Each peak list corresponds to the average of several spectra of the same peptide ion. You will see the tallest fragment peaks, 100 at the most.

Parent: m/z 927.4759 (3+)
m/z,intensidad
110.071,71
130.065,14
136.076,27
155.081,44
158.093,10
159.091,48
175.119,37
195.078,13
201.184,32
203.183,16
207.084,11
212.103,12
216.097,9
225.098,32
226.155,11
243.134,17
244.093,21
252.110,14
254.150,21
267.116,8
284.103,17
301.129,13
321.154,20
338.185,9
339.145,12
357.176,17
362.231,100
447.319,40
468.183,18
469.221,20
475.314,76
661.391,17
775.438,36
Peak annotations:
m/z 175.119: y1+ +R
m/z 338.185: y2+ +Y
m/z 469.221: y3+ +M
m/z 362.231: b1+ +[iTRAQ8plex]-G
m/z 475.314: b2+ +I
m/z 661.391: b3+ +W
m/z 775.438: b4+ +N
m/z 158.093: y1-NH3+
m/z 321.154: y2-NH3+
m/z 447.319: a2+
m/z 155.081: internal PG
m/z 207.084: internal SH-H2O
m/z 212.103: internal NP
m/z 216.097: internal TN
m/z 225.098: internal SH
m/z 243.134: internal EI
m/z 244.093: internal NE
m/z 252.110: internal HN
m/z 254.150: internal PGV
m/z 301.129: internal WN
m/z 339.145: internal SHN
m/z 357.176: internal NEI
m/z 468.183: internal SHNE
m/z 110.071: imm H
m/z 136.076: imm Y
m/z 159.091: imm W
Best candidate: [iTRAQ8plex]-GIWNFTNPGVVSHNEILEMYR
Match confidence: 0.90
Elemental formula: C119[13C]7H190N33[15N]O35S
Explained intensity: 87%
Bonds covered: 7 of 20
Protein match: Trifunctional UDP-glucose 4,6-dehydratase/UDP-4-keto-6-deoxy-D-glucose 3,5-epimerase/UDP-4-keto-L-rhamnose-reductase RHM1 (RHM1, Q9SYM5)
Stretches of unproven order: F5-E18

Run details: The biological material was derived from Arabidopsis thaliana. Peptide fragmentation: HCD.